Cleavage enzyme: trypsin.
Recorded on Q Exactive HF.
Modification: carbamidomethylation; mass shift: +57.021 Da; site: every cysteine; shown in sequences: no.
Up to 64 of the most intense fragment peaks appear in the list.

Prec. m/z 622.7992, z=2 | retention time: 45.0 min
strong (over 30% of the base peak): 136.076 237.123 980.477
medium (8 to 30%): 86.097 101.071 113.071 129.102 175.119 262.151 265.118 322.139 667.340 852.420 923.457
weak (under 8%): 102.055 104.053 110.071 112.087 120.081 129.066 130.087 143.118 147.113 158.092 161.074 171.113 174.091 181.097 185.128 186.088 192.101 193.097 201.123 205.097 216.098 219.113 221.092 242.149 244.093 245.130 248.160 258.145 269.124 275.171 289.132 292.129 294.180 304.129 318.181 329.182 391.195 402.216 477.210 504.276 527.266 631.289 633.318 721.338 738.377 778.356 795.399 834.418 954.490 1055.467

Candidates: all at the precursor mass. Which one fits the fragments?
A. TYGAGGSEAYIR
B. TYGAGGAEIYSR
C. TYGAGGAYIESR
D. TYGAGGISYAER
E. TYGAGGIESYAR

It is C, TYGAGGAYIESR. A count of matched b and y ions gives 8 for A, 10 for B, 12 for C, 8 for D and 8 for E.

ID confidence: near certain
Peak identities: L/I immonium (86.097), internal-GA-CO (101.071), E immonium (102.055), R-NH3 immonium (112.087), internal-GA (129.066), Y immonium (136.076), y1-NH3 (158.092), y1 (175.119), internal-GAG (186.088), internal-YG-CO (193.097), internal-YG (221.092), a2 (237.123), y2 (262.151), b2 (265.118), internal-YGA (292.129), b3-H2O (304.129), b3 (322.139), y3 (391.195), y4 (504.276), y5 (667.340), y6 (738.377), y7 (795.399), y8 (852.420), y9 (923.457), y10 (980.477)